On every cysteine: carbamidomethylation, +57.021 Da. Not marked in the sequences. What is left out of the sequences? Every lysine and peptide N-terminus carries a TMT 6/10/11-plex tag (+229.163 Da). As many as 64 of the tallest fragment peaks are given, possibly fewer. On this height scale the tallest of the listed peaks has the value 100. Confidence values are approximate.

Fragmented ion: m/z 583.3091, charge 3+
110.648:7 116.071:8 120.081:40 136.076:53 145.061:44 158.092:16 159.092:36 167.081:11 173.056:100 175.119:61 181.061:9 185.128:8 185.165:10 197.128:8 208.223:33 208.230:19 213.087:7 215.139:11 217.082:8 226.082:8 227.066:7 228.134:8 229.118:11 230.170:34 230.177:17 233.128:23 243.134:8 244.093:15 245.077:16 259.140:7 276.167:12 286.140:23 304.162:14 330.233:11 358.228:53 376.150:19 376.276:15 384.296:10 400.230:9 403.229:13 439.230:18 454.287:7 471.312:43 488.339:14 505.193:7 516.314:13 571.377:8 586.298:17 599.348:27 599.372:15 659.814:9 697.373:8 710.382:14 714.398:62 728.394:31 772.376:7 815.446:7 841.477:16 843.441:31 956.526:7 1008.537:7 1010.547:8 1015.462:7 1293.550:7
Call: QLQDELEM(ox)LVER
Confidence in the match: 0.99
Modifications: oxidation on M8; Molecular formula: C71[13C]4H127N18[15N]O26S; Bond coverage: 10 of 11; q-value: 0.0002; Precursor neutral mass: 1746.905 Da
Peak annotations: 158.09 is y(1)-NH3 | 175.12 is y(1) | 230.17 is tag ion | 304.16 is y(2) | 330.23 is a(1) | 358.23 is b(1) | 403.23 is y(3) | 454.29 is b(2)-NH3 | 471.31 is b(2) | 516.31 is y(4) | 571.38 is a(3) | 599.35 is y(5)-CH4SO | 599.37 is b(3) | 697.37 is b(4)-NH3 | 714.40 is b(4) | 728.39 is y(6)-CH4SO | 815.45 is a(5) | 841.48 is y(7)-CH4SO | 843.44 is b(5) | 956.53 is b(6)

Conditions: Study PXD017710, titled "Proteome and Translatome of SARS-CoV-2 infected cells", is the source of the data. Sample organism: Homo sapiens. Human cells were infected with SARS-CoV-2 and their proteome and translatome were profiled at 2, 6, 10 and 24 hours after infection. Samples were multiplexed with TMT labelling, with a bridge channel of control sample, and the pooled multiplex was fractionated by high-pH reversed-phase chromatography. Experimental condition: run type: fraction series; material: cells; fraction: 2. Digestion: trypsin. Recorded with HCD fragmentation (instrument: Q Exactive HF).